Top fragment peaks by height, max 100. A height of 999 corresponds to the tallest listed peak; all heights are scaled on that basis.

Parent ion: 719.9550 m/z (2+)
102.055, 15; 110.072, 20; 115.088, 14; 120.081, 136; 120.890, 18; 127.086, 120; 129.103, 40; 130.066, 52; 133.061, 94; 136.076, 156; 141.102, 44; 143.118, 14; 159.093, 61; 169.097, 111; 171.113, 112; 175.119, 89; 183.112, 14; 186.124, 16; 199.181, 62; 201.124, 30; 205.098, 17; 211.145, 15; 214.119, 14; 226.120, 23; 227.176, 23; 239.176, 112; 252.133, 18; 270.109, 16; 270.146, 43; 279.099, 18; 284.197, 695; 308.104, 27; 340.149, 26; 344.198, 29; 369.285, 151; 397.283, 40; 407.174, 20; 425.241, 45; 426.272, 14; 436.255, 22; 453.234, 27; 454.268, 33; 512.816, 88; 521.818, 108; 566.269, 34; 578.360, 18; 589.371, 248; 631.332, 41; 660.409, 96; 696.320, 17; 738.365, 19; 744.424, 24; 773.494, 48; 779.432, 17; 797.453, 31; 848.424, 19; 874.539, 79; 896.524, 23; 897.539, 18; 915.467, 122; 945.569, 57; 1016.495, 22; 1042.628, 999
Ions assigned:
589.371 → y5
660.409 → y6
773.494 → y7
874.539 → y8
945.569 → y9
1042.628 → y10
521.818 → y10(2+)
578.360 → y11(2+)
171.113 → b2
284.197 → b3
397.283 → b4
129.103 → y1-H2O
512.816 → y10-H2O(2+)
143.118 → a2
369.285 → a4
141.102 → PA-CO internal
169.097 → PA internal
199.181 → LI-CO internal
211.145 → IP internal
227.176 → LI internal
252.133 → PAT-H2O internal
270.146 → PAT internal
344.198 → PFV internal
454.268 → PATIA internal
120.081 → immonium F
Leading candidate: IGLIPATIAPFVVK
Confidence in the match: 0.99
Mods: none; Elemental formula: C71H119N15O16; Monoisotopic mass: 1437.8959 Da; Matched intensity: 69%; Bonds covered: 8 of 13; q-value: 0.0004; Measured neutral mass: 1437.895 Da

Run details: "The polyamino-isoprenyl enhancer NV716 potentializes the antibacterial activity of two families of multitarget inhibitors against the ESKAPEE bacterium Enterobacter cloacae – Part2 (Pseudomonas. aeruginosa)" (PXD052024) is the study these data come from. Origin (species): Pseudomonas aeruginosa BWHPSA046. Sample conditions: strain: PAO1; material: total cell lysate; extract: streptavidin enrichment of desthiobiotin-clicked proteins. The digest was prepared with trypsin. Acquired on Q Exactive Plus. The peak lists were processed by MaxQuant, which moves fragments of known charge to their 1+ m/z.